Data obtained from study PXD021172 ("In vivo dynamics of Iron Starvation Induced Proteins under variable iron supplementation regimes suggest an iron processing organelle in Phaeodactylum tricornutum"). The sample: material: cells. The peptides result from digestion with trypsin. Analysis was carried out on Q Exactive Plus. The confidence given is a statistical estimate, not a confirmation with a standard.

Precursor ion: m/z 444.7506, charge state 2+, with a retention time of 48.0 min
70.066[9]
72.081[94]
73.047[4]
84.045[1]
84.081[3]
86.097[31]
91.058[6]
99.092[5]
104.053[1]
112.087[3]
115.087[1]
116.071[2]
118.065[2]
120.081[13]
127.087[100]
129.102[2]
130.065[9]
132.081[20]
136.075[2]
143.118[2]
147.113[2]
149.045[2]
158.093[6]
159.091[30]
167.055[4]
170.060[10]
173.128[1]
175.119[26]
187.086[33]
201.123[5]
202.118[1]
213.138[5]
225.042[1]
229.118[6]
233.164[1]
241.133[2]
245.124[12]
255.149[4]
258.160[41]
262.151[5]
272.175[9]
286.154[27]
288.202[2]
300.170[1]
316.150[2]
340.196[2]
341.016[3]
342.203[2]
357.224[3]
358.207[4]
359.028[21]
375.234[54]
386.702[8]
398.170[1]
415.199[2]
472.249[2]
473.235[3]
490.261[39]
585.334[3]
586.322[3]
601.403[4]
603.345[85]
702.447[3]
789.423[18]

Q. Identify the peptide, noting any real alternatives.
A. VWIDLSR (secure, 99%)

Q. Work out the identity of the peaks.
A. y1+ = 175.119 | y2+ = 262.151 | y3+ = 375.234 | y4+ = 490.261 | y5+ = 603.345 | y6+ = 789.423 | b2+ = 286.154 | y1-NH3+ = 158.093 | y2-NH3+ = 245.124 | y3-H2O+ = 357.224 | y3-NH3+ = 358.207 | y4-H2O+ = 472.249 | y4-NH3+ = 473.235 | y5-H2O+ = 585.334 | y5-NH3+ = 586.322 | y6-NH3++ = 386.702 | a2+ = 258.160 | internal LS-CO = 173.128 | internal LS = 201.123 | internal ID = 229.118 | internal WI-CO = 272.175 | internal WI = 300.170 | internal DLS = 316.150 | internal IDL = 342.203 | internal WID = 415.199 | Imm-V = 72.081 | Imm-L/I = 86.097 | Imm-R-NH3 = 112.087 | Imm-W = 159.091

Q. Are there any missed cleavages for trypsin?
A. There are none.